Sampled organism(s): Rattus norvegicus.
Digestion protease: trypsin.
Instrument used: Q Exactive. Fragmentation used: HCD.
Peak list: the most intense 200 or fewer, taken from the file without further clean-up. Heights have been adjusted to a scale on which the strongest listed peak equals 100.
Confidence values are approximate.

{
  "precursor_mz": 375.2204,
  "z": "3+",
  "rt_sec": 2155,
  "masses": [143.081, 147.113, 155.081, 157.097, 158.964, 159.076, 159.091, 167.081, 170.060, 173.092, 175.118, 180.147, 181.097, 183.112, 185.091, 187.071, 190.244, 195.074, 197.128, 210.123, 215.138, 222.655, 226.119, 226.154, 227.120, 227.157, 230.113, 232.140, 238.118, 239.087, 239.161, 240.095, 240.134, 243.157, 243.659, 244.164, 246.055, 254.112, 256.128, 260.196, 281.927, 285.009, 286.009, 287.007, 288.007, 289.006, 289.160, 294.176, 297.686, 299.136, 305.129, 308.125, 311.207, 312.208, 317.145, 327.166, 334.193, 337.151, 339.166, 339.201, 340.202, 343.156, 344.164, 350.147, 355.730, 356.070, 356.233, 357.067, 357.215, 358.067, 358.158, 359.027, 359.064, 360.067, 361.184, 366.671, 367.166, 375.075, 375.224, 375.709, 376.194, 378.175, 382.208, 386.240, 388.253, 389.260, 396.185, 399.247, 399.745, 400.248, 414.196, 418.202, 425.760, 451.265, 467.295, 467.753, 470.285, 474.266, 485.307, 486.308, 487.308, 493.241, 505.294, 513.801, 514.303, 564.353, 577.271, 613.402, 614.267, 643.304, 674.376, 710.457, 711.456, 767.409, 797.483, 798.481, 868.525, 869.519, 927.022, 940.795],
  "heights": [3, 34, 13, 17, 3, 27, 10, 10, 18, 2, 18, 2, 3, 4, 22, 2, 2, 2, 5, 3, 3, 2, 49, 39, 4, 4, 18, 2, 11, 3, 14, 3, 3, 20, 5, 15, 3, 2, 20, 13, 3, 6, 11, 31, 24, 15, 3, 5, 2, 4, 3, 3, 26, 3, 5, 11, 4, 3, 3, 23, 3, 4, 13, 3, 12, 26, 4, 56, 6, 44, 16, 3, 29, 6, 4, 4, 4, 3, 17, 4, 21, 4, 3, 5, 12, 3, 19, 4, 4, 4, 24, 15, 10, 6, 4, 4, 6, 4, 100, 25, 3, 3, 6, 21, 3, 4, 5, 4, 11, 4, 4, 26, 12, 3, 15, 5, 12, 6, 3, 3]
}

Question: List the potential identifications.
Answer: PSAASPKPGALK (prob. 0.99)

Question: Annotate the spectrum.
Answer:
y5	485.31
internal PGA	226.12
y1	147.11
y7	710.46
y5 isotope	486.31
b5	414.20
internal PGAL	339.20
b2	185.09
y11^2	513.80
y5^2	243.16
b3	256.13
b5-H2O	396.19
internal SAA	230.11
a2	157.10
y8	797.48
y2	260.20
y7 isotope	711.46
y9	868.53
y7^2	355.73
y4	388.25
b4	327.17
b3-H2O	238.12
b2-H2O	167.08
y9-H2O^2	425.76
internal PKPGA	451.27
y10^2	470.29
y8 isotope	798.48
internal SAAS	317.15
y5^2 isotope	243.66
y7^2 isotope	356.23
y6	613.40
y8^2	399.25
internal PKPGAL	564.35
y8^2 isotope	399.75
internal PGA isotope	227.12
y11^2 isotope	514.30
internal PGAL isotope	340.20
b6-H2O	493.24
y4 isotope	389.26
y5 2nd isotope	487.31